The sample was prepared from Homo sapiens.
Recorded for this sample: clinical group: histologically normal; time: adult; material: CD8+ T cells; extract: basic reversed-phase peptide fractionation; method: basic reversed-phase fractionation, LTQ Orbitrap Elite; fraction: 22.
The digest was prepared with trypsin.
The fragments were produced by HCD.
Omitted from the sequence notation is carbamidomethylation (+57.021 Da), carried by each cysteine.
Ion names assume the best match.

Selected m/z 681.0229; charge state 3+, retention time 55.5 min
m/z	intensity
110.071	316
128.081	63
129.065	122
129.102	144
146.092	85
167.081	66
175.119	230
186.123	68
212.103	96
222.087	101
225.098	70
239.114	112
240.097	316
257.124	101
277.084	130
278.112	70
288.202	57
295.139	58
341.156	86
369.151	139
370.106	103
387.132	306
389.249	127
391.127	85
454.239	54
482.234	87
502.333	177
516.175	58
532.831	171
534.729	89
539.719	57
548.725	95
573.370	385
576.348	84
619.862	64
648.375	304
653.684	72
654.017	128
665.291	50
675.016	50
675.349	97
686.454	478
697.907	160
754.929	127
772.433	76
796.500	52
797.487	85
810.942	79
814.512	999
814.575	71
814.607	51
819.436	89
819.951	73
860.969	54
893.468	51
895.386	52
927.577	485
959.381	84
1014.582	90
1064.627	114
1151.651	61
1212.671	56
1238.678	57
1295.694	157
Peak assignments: 175.119 (y(1) +R), 288.202 (y(2) +L), 389.249 (y(3) +T), 502.333 (y(4) +L), 573.370 (y(5) +A), 686.454 (y(6) +L), 814.512 (y(7) +Q), 532.831 (y(9)²⁺ +HI), 576.348 (y(10)²⁺ +S), 619.862 (y(11)²⁺ +S), 648.375 (y(12)²⁺ +G), 697.907 (y(13)²⁺ +V), 754.929 (y(14)²⁺ +N), 257.124 (b(2) +QQ), 186.123 (y(3)-H2O²⁺), 796.500 (y(7)-H2O), 797.487 (y(7)-NH3), 810.942 (y(15)-NH3²⁺), 239.114 (b(2)-H2O), 240.097 (b(2)-NH3), 387.132 (b(3)-NH3), 516.175 (b(4)-NH3), 959.381 (b(9)-H2O), 548.725 (b(10)-H2O²⁺), 675.016 (parent-H2O³⁺), 675.349 (parent-NH3³⁺), 225.098 (internal SH), 277.084 (internal M[Oxidation]E), 369.151 (internal GSSH), 391.127 (internal M[Oxidation]EN), 110.071 (imm. H)
Shortlist:
1) QQM[Oxidation]ENVGSSHIQLALTLR	confident
Formula: C85H145N27O29S | Precursor mass error: +2.3 ppm | Explained intensity: 65% | From protein: Proline-serine-threonine phosphatase-interacting protein 1 (PSTPIP1, O43586) | Organism: Homo sapiens | Observed mass: 2040.047 Da